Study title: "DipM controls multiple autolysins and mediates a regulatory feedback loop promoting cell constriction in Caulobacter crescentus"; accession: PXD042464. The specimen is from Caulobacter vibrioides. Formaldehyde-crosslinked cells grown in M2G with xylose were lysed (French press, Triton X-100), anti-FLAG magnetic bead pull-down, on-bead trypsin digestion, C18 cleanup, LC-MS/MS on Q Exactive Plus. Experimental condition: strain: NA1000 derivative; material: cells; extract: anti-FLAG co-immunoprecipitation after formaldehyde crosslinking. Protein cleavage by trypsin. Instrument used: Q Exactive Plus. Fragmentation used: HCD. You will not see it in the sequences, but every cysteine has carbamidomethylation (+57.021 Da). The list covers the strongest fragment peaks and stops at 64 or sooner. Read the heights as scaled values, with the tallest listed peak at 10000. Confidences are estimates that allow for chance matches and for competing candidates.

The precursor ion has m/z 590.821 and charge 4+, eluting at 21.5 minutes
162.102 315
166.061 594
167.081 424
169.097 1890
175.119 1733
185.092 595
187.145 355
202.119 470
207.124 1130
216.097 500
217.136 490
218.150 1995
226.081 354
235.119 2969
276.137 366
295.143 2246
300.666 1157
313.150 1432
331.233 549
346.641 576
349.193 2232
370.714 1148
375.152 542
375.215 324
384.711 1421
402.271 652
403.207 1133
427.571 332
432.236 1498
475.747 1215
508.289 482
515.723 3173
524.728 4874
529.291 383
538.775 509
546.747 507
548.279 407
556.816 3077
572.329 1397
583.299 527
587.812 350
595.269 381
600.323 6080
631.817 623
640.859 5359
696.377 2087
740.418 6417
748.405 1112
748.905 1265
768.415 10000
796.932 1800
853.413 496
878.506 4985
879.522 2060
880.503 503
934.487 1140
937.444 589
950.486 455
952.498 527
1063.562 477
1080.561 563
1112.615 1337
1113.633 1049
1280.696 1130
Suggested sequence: FQRPAPAPSQPAPHPEHLAIAK
Estimated confidence: 0.99
Modifications: none | Elemental formula: C108H166N32O28 | Explained intensity: 73% | Backbone bonds with an ion: 15 of 21 | Order taken from the database: F1-Q2, P11-A12, P15-L18, A21-K22
Fragment matches:
internal PS-H2O: 167.081
internal PA: 169.097
internal PS: 185.092
internal PH-CO: 207.124
internal SQ: 216.097
y(2): 218.150
internal PH: 235.119
b(2): 276.137
b(5)++: 300.666
internal PSQ: 313.150
y(3): 331.233
b(6)++: 349.193
b(7)++: 384.711
y(4): 402.271
internal PAPH: 403.207
y(12)+++: 427.571
b(3): 432.236
y(9)++: 508.289
b(4): 529.291
internal PEHLA: 548.279
y(10)++: 556.816
a(5): 572.329
b(5)-NH3: 583.299
b(5): 600.323
y(12)++: 640.859
y(13)-NH3++: 696.377
a(7): 740.418
y(14)++: 748.405
y(14)++ 13C: 748.905
b(7): 768.415
y(15)++: 796.932
y(8): 878.506
b(9)-H2O: 934.487
b(9): 952.498
b(20)-NH3++: 1063.562
b(10): 1080.561
y(10): 1112.615
y(12): 1280.696